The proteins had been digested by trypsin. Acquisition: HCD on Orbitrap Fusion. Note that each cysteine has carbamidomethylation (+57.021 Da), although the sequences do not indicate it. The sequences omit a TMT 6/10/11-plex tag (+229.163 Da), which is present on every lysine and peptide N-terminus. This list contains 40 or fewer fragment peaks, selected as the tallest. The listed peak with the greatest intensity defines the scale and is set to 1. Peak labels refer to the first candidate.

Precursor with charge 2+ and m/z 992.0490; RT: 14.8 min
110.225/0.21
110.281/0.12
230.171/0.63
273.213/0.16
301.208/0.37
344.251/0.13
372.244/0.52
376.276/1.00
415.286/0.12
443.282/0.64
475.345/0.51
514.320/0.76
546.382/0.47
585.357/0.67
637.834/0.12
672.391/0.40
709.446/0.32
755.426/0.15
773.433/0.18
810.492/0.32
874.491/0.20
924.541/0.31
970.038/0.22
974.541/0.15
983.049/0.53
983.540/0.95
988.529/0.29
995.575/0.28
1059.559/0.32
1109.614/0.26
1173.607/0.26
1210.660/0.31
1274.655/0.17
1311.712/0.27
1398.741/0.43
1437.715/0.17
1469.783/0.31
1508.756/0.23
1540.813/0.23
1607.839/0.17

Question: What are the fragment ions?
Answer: 230.171 (tag ion) | 273.213 (a1) | 301.208 (b1) | 344.251 (a2) | 372.244 (b2) | 376.276 (y1) | 415.286 (a3) | 443.282 (b3) | 475.345 (y2) | 514.320 (b4) | 546.382 (y3) | 585.357 (b5) | 672.391 (b6) | 709.446 (y4) | 755.426 (b7-H2O) | 773.433 (b7) | 810.492 (y5) | 874.491 (b8) | 924.541 (y6) | 983.049 (parent-H2O^2+) | 983.540 (parent-NH3^2+) | 988.529 (b9) | 995.575 (y7) | 1059.559 (b10) | 1109.614 (y8) | 1173.607 (b11) | 1210.660 (y9) | 1274.655 (b12) | 1311.712 (y10) | 1398.741 (y11) | 1437.715 (b13) | 1469.783 (y12) | 1508.756 (b14) | 1540.813 (y13)

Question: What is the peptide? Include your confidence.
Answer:
  AAAAASTTNANTYAVK, 0.99